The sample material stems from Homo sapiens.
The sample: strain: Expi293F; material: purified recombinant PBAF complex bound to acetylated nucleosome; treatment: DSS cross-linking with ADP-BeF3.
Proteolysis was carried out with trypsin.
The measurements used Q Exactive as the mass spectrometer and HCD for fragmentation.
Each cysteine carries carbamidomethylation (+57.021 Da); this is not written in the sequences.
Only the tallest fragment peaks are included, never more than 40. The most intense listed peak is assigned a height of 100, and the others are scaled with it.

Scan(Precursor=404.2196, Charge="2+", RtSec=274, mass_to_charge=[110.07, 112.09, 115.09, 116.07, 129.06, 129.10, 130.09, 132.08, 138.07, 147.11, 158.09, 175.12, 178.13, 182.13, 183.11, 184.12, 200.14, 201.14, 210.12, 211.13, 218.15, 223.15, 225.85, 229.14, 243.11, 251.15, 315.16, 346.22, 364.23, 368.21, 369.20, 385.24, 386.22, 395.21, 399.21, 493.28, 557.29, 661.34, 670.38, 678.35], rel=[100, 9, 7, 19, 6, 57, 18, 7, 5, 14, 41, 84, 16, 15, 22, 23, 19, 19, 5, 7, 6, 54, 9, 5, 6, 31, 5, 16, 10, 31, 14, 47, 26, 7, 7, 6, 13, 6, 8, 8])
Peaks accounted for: [(147.11, "y1 +K"), (218.15, "y2 +A"), (315.16, "y3 +N[Ammonia-loss]"), (557.29, "y5 +IE"), (670.38, "y6 +I"), (251.15, "b2 +HI"), (364.23, "b3 +I"), (493.28, "b4 +E"), (129.10, "y1-H2O"), (130.09, "y1-NH3"), (200.14, "y2-H2O"), (346.22, "b3-H2O"), (223.15, "a2"), (395.21, "precursor-H2O^2"), (110.07, "immonium H")]
Best match: HIIEN[Ammonia-loss]AK 90%
Elemental formula: C36H58N10O11; Share of listed intensity explained: 45%; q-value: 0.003; Order not fixed by the main ion series: none